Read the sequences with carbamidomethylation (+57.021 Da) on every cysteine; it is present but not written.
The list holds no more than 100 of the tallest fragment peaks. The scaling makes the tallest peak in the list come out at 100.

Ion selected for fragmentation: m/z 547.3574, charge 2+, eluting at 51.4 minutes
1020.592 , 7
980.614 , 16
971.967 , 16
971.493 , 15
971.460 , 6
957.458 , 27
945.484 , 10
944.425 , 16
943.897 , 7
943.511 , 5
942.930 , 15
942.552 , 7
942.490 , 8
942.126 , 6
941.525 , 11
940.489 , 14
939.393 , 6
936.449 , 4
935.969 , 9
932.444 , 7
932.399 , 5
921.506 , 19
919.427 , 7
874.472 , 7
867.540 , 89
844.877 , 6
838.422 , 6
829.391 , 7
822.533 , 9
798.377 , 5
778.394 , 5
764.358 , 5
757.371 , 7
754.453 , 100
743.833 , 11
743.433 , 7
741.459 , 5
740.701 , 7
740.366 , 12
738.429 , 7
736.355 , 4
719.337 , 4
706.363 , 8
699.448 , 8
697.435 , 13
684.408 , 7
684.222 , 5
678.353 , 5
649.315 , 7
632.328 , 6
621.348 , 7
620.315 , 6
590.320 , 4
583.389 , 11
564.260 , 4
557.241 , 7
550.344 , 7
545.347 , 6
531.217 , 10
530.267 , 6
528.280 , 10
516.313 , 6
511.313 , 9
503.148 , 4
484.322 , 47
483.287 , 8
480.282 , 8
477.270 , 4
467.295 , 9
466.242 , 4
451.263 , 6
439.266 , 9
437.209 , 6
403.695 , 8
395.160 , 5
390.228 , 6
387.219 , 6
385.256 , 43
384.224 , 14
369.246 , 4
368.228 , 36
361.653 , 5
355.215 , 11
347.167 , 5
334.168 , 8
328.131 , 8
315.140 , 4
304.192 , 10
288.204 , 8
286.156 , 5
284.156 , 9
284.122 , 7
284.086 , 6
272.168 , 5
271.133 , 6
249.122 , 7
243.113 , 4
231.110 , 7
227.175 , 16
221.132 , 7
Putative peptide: LLLGNVVPLR
Probability: 99%
Alternative assignments: none found
Chemical formula: C51H92N14O12 | Theoretical neutral mass: 1092.7019 Da | Precursor mass error: -1.5 ppm | Bond coverage: 8 of 9 | Measured neutral mass: 1092.700 Da
Peak assignments:
mz,ion
288.204,y2+
385.256,y3+
484.322,y4+
583.389,y5+
697.435,y6+
754.453,y7+
867.540,y8+
980.614,y9+
227.175,b2+
368.228,y3-NH3+
467.295,y4-NH3+
384.224,internal-LGNV

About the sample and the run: Taxon: Arabidopsis thaliana. The study asks how the kinetochore protein KNL2 is degraded in Arabidopsis and tests the role of the APC/C ubiquitin ligase. Tagged KNL2 was affinity-purified from Arabidopsis suspension cells, and the co-purified proteins were identified by gel-based LC-MS/MS to find interaction partners, including ubiquitin-pathway proteins. Experimental condition: extract: IgG bead affinity purification, in-gel tryptic digest. The proteins underwent trypsin digestion. The peptides were measured on maXis.